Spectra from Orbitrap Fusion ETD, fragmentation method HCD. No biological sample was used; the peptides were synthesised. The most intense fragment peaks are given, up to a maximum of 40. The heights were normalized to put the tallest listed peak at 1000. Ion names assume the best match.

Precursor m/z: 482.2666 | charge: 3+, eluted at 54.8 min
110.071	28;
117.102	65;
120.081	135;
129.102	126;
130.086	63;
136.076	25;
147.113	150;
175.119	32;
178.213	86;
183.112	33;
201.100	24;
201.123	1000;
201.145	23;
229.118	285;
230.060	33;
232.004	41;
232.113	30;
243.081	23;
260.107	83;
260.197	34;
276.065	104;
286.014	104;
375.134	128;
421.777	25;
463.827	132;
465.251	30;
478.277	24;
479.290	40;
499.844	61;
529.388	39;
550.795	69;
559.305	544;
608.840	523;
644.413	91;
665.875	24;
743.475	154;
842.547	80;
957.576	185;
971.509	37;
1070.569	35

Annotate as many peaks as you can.
y1-H2O: 129.102
y1-NH3: 130.086
y1: 147.113
a2: 201.123
b2: 229.118
internal VC(+57.02)-CO: 232.113
internal VC(+57.02): 260.107
y2: 260.197
internal C(+57.02)D: 276.065
internal VC(+57.02)D: 375.134
y7++: 421.777
y8++: 479.290
y4: 529.388
y9-NH3++: 550.795
y9++: 559.305
y10++: 608.840
y5: 644.413
y6: 743.475
y7: 842.547
y8: 957.576

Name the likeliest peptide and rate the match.
DLVC(+57.02)DVVDRILK (99%)

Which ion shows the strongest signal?
Peak m/z 201.123 -> a2: the first 2 residues (DL), charge 1+, minus CO.

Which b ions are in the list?
b2.

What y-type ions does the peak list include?
y1, y2, y4, y5, y6, y7, y8, y9 and y10.

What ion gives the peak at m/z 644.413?
You are looking at y5 at m/z 644.413, which corresponds to the last 5 residues (DRILK), charge 1+.